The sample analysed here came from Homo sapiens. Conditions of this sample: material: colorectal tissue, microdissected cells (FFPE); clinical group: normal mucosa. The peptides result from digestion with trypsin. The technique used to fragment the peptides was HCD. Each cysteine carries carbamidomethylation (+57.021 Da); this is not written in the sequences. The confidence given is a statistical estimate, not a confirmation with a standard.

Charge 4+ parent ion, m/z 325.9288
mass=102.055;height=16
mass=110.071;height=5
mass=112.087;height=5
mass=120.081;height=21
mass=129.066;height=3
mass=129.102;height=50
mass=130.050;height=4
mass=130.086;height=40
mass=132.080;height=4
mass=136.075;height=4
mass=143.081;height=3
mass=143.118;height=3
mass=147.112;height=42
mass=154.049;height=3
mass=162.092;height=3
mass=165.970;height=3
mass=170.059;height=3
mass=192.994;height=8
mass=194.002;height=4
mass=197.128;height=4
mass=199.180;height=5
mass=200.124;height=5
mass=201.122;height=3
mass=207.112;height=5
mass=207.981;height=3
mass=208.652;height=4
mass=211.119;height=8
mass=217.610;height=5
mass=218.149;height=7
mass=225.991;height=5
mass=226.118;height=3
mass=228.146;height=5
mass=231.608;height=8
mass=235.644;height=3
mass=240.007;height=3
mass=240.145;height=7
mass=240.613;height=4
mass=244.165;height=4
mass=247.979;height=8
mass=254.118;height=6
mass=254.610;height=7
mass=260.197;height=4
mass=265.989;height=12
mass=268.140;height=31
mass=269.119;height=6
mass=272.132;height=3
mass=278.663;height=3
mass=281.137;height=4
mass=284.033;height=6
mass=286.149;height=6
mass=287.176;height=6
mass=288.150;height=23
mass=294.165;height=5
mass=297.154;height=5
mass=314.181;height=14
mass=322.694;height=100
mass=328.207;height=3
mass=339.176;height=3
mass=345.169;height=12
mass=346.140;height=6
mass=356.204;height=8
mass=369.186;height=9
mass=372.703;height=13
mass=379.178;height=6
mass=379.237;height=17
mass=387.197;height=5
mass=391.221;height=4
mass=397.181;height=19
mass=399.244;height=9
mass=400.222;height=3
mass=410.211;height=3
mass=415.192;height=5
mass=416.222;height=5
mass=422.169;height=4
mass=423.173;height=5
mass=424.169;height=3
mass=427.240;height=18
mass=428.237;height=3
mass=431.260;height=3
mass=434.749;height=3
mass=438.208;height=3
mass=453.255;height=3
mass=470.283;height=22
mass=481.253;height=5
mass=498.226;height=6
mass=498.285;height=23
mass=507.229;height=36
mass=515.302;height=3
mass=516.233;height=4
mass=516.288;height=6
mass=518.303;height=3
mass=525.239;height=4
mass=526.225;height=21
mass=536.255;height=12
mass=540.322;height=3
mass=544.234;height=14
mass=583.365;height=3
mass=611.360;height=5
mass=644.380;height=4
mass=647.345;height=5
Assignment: EREEIARQAAK (very high, 99%)
Calculated monoisotopic mass: 1299.6895 Da
Explained intensity: 48%
Taxon: Homo sapiens
Stretches of unproven order: R7-A9
Annotation:
322.69,y_6++
129.10,y_1-H2O+
147.11,y_1+
130.09,y_1-NH3+
268.14,b_2-H2O+
526.23,b_4-H2O+
397.18,b_3-H2O+
427.24,ARQA internal
379.24,y_7++
102.06,a_1+
544.23,b_4+
314.18,y_6-NH3++
356.20,ARQ internal
218.15,y_2+
286.15,b_2+
287.18,y_5++
415.19,b_3+
112.09,imm R-NH3
387.20,a_3+
391.22,y_10+++
644.38,y_6+
400.22,y_4-NH3+
434.75,y_8-H2O++
201.12,y_2-NH3+
278.66,y_5-NH3++